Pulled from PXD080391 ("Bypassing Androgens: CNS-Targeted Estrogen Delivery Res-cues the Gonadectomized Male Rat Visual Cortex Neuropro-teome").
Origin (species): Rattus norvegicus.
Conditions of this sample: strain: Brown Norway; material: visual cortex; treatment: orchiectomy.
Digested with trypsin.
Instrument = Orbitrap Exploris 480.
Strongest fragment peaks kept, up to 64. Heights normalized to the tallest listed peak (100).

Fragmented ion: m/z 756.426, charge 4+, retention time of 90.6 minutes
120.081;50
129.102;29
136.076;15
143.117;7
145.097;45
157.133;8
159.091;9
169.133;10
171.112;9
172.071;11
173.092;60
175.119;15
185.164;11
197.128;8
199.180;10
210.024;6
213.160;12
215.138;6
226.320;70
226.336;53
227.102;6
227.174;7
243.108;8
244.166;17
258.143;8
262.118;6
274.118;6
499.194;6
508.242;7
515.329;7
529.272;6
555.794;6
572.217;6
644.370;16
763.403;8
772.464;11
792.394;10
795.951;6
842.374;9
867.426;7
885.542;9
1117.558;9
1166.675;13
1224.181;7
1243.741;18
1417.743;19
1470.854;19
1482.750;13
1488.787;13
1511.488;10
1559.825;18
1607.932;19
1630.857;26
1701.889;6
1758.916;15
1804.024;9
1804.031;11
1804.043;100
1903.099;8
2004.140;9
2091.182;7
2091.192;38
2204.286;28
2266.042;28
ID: TAIGSFNGALSTVPVHNLGTTVIKEVLQR (good, 90%)
Mods: none
Chemical formula: C134H224N38O41
Matched intensity: 53%
Cleavages seen: 15 of 28
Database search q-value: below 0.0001
Measured neutral mass: 3021.675 Da
Residues whose order the peaks leave open: T1-A2, I3-N7, G8-A9, P14-V15, N17-L18, G19-V22, V26-Q28
Assignments:
120.081;50 <F immonium>
129.102;29 <unassigned>
136.076;15 <unassigned>
143.117;7 <int IG-CO>
145.097;45 <a(2)>
157.133;8 <unassigned>
159.091;9 <unassigned>
169.133;10 <int VP-CO>
171.112;9 <int IG>
172.071;11 <int NG>
173.092;60 <b(2)>
175.119;15 <y(1)>
185.164;11 <int VI-CO>
197.128;8 <int VP>
199.180;10 <unassigned>
210.024;6 <unassigned>
213.160;12 <int VI>
215.138;6 <unassigned>
226.320;70 <unassigned>
226.336;53 <unassigned>
227.102;6 <unassigned>
227.174;7 <unassigned>
243.108;8 <int NGA>
244.166;17 <unassigned>
258.143;8 <int KE>
262.118;6 <int FN>
274.118;6 <unassigned>
499.194;6 <unassigned>
508.242;7 <unassigned>
515.329;7 <y(4)>
529.272;6 <unassigned>
555.794;6 <unassigned>
572.217;6 <unassigned>
644.370;16 <y(5)>
763.403;8 <unassigned>
772.464;11 <y(6)>
792.394;10 <unassigned>
795.951;6 <y(14)-NH3++>
842.374;9 <unassigned>
867.426;7 <unassigned>
885.542;9 <y(7)>
1117.558;9 <unassigned>
1166.675;13 <y(22)++>
1224.181;7 <unassigned>
1243.741;18 <y(11)>
1417.743;19 <unassigned>
1470.854;19 <y(13)>
1482.750;13 <unassigned>
1488.787;13 <unassigned>
1511.488;10 <unassigned>
1559.825;18 <unassigned>
1607.932;19 <y(14)>
1630.857;26 <unassigned>
1701.889;6 <unassigned>
1758.916;15 <unassigned>
1804.024;9 <unassigned>
1804.031;11 <unassigned>
1804.043;100 <y(16)>
1903.099;8 <y(17)>
2004.140;9 <y(18)>
2091.182;7 <unassigned>
2091.192;38 <y(19)>
2204.286;28 <y(20)>
2266.042;28 <unassigned>